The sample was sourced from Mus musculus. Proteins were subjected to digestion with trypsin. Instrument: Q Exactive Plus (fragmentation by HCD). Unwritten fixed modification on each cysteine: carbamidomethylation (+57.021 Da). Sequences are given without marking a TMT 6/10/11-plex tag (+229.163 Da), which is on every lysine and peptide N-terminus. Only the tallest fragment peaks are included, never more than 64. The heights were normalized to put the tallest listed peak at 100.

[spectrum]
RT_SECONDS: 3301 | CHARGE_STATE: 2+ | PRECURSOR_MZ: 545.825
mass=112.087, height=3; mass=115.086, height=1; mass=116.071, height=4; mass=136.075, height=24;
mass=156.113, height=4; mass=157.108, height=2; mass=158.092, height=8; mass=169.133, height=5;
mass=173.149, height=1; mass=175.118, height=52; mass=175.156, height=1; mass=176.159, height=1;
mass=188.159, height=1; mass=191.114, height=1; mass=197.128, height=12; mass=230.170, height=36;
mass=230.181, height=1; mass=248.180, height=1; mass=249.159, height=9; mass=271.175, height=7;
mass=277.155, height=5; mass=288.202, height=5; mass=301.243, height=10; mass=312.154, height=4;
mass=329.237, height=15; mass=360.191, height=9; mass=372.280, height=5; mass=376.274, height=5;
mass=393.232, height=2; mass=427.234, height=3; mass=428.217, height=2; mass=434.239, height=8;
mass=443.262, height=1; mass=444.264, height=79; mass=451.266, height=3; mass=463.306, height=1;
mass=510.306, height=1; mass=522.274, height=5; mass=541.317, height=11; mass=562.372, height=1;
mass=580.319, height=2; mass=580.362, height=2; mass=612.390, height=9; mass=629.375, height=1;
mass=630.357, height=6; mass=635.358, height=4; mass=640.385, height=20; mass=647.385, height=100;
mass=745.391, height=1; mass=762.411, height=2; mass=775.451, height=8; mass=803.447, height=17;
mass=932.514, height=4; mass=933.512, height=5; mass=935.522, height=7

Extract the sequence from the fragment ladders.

Precursor neutral mass is 1089.635 Da (m/z 545.825, charge state 2+).

y ions in order from the C-terminus, measured from water plus a proton (19.018):
y1 175.118: +156.100 = R
y2 288.202: +113.084 = L/I
y3 451.266: +163.064 = Y
y5 647.385: +196.119 = tentatively P + V, order unknown
y6 762.411: +115.026 = D
The last y ion falls 328.23 short of MH+, which corresponds to V with the terminal +229.16

b ions, from the N-terminus, starting at a proton (1.007):
b1 329.237: +328.230 = V with the terminal +229.16
b2 444.264: +115.027 = D
b3 541.317: +97.053 = P
b4 640.385: +99.068 = V
b5 803.447: +163.062 = Y
Remaining mass between the last b ion and MH+ - H2O: 269.19 = tentatively L/I + R, order unknown

Calculated mass 1089.639 Da; matched peptide VDPVYIR. The steps do not tell L from I, so the letters chosen there are not shown by the ladders.

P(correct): 99%
Explained peaks: 112.087 (imm. R-NH3) | 136.075 (imm. Y) | 157.108 (y1-H2O) | 158.092 (y1-NH3) | 169.133 (internal-PV-CO) | 175.118 (y1) | 197.128 (internal-PV) | 230.170 (whole tag) | 249.159 (internal-YI-CO) | 271.175 (y2-NH3) | 277.155 (internal-YI) | 288.202 (y2) | 301.243 (a1) | 312.154 (internal-DPV) | 329.237 (b1) | 360.191 (internal-PVY) | 434.239 (y3-NH3) | 444.264 (b2) | 451.266 (y3) | 541.317 (b3) | 612.390 (a4) | 630.357 (y5-NH3) | 640.385 (b4) | 647.385 (y5) | 745.391 (y6-NH3) | 762.411 (y6) | 775.451 (a5) | 803.447 (b5)